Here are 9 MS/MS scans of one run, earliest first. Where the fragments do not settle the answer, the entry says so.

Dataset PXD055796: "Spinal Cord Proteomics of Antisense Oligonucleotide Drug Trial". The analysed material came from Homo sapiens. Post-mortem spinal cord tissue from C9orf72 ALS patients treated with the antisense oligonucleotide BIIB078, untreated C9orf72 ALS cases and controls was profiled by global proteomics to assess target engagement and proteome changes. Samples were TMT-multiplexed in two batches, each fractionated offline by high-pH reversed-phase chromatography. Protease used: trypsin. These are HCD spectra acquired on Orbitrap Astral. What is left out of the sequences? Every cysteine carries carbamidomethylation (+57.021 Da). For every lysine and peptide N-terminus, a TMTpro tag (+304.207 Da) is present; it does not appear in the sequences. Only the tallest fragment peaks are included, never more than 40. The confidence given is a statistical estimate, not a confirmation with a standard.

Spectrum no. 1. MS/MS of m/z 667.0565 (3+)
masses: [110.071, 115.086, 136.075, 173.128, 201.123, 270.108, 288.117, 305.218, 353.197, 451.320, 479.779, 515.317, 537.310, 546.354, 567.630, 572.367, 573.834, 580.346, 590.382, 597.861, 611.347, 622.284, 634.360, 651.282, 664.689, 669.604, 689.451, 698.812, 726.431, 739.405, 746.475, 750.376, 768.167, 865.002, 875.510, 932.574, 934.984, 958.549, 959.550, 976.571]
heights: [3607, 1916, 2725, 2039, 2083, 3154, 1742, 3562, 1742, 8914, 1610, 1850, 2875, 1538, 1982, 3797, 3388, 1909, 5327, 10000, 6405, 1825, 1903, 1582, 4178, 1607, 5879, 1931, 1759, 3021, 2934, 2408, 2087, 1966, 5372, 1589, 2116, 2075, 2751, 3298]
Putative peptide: VVSVGETVALQCK isolated at M+1
Assignment confidence: 0.99
Fragment ions:
int. GET-H2O	270.108
int. GET	288.117
y_1+	451.320
b_3-H2O+	572.367
b_3+	590.382
y_2+	611.347
b_4+	689.451
y_3+	739.405
b_5+	746.475
b_6+	875.510
b_7-H2O+	958.549
b_7-H2O+ M+1	959.550
b_7+	976.571

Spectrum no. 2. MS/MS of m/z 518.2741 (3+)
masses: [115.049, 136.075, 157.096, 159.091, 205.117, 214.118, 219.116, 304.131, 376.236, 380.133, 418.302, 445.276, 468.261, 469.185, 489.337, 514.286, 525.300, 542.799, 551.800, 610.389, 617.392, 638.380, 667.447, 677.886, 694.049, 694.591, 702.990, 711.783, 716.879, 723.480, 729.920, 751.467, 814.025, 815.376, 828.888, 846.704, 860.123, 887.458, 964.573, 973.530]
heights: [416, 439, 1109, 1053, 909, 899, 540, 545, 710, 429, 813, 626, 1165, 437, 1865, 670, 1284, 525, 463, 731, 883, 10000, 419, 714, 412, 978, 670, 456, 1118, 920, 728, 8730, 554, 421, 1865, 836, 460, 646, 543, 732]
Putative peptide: LAQANGWGVM(+15.99)VS
Assignment confidence: 0.45
Runners-up: something else (0.55)
Fragment ions:
Imm-W	159.091
y_2+	205.117
b_1+	418.302
b_2+	489.337
b_3+	617.392

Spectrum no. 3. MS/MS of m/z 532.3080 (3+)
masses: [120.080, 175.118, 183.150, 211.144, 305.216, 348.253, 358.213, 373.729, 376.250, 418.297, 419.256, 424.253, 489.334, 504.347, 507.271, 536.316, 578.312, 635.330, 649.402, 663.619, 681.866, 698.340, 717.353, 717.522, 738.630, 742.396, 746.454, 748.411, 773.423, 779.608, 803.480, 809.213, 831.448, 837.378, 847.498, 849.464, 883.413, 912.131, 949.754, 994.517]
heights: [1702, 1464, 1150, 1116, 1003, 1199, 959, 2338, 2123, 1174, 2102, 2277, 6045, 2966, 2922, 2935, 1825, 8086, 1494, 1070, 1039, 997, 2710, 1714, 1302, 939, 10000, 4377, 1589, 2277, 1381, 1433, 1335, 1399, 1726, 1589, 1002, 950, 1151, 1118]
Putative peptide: SDAGITPLFLTR
Assignment confidence: 0.99
Fragment ions:
Imm-F	120.080
y_1+	175.118
int. PL-CO	183.150
int. PL	211.144
int. PLF	358.213
y_6++	373.729
y_7++	424.253
b_2+	507.271
y_4+	536.316
b_3+	578.312
b_4+	635.330
y_5+	649.402
y_6+	746.454
b_5+	748.411
b_6-H2O+	831.448
y_7+	847.498
b_6+	849.464

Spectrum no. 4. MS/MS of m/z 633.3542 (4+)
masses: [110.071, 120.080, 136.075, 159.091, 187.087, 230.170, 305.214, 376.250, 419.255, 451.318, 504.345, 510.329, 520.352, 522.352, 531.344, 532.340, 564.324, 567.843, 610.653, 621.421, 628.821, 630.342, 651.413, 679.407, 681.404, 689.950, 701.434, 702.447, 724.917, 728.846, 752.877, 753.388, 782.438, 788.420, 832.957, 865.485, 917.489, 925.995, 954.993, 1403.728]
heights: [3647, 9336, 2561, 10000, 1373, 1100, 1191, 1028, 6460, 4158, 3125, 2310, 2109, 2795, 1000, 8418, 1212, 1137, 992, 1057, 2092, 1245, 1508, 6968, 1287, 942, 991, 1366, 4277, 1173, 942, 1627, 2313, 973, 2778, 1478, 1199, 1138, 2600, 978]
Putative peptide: NIFWTDSNLDRIEVAK isolated at M+1
Assignment confidence: 0.99
Fragment ions:
Imm-F	120.080
Imm-W	159.091
tag ion	305.214
b_1+	419.255
y_1+	451.318
a_2+	504.345
y_6++	510.329
y_2+	522.352
b_2+	532.340
y_7++	567.843
y_3+	621.421
a_3+	651.413
b_3+	679.407
y_9++	681.404
y_10++	724.917
y_11++	782.438
y_12++	832.957
b_4+	865.485
y_13-NH3++	917.489
y_13++	925.995
b_13++	954.993

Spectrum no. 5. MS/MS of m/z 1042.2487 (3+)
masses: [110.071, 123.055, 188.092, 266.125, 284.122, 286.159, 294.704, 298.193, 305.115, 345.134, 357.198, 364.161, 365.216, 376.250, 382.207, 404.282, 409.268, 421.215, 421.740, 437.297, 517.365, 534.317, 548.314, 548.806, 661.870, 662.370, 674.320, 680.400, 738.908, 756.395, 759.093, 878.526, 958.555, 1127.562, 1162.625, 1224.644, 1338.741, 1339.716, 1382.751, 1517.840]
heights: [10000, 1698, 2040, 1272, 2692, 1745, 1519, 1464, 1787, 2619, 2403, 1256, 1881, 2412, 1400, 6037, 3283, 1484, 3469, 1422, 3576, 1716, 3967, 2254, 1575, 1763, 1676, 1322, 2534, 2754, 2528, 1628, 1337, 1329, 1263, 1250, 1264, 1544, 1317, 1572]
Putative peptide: VIPSQEHLNGPLPVPFTN(+0.98)GEIQK isolated at M+1
Assignment confidence: 0.60
Runners-up: something else (0.40)
Fragment ions:
Imm-H	110.071
int. GPLP	365.216
int. LNGP	382.207
b_1+	404.282
b_2+	517.365
b_7++	548.314
b_9++	661.870
b_9++ M+1	662.370
b_11++	738.908
y_5+	878.526
b_6+	958.555
y_8-NH3+	1224.644
y_9+	1338.741

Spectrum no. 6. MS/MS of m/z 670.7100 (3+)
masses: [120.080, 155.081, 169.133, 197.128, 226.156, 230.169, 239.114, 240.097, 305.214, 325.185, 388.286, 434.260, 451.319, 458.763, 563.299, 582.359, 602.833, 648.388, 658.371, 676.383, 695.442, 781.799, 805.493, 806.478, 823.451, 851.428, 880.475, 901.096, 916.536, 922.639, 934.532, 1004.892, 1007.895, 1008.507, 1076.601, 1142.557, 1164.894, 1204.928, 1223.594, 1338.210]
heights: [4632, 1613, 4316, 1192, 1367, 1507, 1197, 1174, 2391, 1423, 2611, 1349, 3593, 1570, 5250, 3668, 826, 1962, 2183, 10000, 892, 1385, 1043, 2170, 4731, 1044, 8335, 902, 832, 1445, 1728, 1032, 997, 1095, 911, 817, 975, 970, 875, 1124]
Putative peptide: EEIFGPVQ(-17.03)QIMK
Assignment confidence: 0.45
Runners-up: EEIFGPVQQ(-17.03)IMK (0.25); something else (0.30)
The doubt is over which residue is modified.
Fragment ions, assuming the first:
Imm-F	120.080
int. GP	155.081
int. PV-CO	169.133
int. PV	197.128
int. Q(-17.03)Q	240.097
tag ion	305.214
b_1+	434.260
y_1+	451.319
b_2+	563.299
y_2+	582.359
a_3+	648.388
b_3-H2O+	658.371
b_3+	676.383
y_3+	695.442
y_4-H2O+	805.493
y_4-NH3+	806.478
b_4+	823.451
b_5+	880.475
y_5+	934.532
b_7+	1076.601

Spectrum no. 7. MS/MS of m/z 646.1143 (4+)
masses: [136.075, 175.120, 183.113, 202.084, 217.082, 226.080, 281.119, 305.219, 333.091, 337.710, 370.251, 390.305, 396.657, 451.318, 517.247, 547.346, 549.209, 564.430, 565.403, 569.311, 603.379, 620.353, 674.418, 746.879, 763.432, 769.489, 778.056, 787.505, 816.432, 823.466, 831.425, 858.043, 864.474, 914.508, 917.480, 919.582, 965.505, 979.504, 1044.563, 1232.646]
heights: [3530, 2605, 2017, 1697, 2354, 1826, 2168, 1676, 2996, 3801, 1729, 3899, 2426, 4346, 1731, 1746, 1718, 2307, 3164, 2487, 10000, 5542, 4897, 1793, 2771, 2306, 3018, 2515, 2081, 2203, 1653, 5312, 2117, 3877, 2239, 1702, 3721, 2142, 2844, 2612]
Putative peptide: ALNALCDGLIDELNQALK isolated at M+2
Assignment confidence: 0.85
Runners-up: something else (0.15)
Fragment ions:
y_1+	451.318
b_3+	603.379
b_4+	674.418
b_5-H2O+	769.489
b_5+	787.505
b_7-H2O+	1044.563
b_9+	1232.646

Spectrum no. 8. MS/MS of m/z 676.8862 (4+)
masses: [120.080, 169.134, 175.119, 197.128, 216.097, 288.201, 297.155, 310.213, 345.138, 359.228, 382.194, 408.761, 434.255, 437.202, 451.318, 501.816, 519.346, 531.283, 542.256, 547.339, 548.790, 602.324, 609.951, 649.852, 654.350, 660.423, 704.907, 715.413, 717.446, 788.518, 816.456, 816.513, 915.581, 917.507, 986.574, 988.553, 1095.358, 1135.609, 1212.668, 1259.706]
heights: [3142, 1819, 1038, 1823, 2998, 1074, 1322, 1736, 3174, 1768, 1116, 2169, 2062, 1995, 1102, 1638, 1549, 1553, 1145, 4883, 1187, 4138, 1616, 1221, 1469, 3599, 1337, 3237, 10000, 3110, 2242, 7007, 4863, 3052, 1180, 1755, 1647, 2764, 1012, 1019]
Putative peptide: EIIGVVSQEPVLFATTIAENIR isolated at M+1
Assignment confidence: 0.99
Fragment ions:
Imm-F	120.080
int. PV-CO	169.134
y_1+	175.119
int. PV	197.128
int. SQ	216.097
y_2+	288.201
int. PVL	310.213
int. SQE	345.138
b_1+	434.255
a_2+	519.346
y_4+	531.283
b_2+	547.339
y_5+	602.324
b_3+	660.423
y_6+	715.413
b_4+	717.446
a_5+	788.518
y_7+	816.456
b_5+	816.513
b_6+	915.581
y_8+	917.507
y_10+	1135.609
b_9+	1259.706

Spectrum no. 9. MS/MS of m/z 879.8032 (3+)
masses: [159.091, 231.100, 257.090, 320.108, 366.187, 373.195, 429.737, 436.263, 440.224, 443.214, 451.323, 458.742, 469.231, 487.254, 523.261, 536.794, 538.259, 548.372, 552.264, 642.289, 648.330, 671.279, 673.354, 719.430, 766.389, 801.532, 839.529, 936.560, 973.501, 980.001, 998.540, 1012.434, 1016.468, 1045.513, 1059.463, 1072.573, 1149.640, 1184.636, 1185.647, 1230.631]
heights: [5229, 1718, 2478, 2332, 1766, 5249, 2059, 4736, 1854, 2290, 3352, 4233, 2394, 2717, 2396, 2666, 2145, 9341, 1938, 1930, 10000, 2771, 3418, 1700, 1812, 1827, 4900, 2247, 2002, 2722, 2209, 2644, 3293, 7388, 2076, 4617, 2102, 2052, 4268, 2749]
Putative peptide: MPDPLDVIDVDWSGLMPK isolated at M+1
Assignment confidence: 0.90
Fragment ions:
Imm-W	159.091
b_1+	436.263
int. DVID	443.214
y_1+	451.323
y_2+	548.372
b_3+	648.330
y_6+	936.560
b_6+	973.501
b_7+	1072.573
b_8+	1185.647